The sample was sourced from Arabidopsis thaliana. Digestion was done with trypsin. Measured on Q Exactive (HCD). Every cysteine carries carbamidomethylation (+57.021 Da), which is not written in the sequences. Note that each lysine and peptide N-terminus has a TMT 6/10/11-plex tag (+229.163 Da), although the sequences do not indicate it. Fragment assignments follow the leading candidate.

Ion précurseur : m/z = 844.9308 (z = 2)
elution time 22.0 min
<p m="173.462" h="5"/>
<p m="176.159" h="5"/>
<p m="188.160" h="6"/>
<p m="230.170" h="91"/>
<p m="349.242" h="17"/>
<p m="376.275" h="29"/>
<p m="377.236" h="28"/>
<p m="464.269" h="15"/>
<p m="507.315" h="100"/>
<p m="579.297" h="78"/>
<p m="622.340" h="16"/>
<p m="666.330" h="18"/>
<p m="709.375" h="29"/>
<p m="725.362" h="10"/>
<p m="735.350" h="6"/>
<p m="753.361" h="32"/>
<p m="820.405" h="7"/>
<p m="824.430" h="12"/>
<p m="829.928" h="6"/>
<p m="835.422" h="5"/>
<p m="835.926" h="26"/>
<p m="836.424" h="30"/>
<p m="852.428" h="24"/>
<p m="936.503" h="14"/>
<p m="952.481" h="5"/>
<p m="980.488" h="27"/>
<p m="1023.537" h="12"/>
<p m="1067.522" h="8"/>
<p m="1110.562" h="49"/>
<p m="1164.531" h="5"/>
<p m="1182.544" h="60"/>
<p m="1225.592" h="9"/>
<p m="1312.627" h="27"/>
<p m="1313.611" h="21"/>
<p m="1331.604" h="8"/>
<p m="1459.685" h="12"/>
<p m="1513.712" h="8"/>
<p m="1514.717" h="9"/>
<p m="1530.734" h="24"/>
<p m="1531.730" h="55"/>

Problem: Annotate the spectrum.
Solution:
  376.28 y1
  507.32 y2
  622.34 y3
  709.38 y4
  936.50 y6
  1023.54 y7
  1110.56 y8
  1225.59 y9
  1312.63 y10
  377.24 b1
  464.27 b2
  579.30 b3
  666.33 b4
  753.36 b5
  852.43 b6
  980.49 b7
  1067.52 b8
  1182.54 b9
  820.41 y5-NH3
  735.35 b5-H2O
  1164.53 b9-H2O
  349.24 a1
  725.36 a5
  824.43 a6
  835.93 parent-H2O²⁺
  836.42 parent-NH3²⁺
  230.17 tag ion

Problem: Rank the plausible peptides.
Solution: {"FSDSSVQSDMK": "confident"}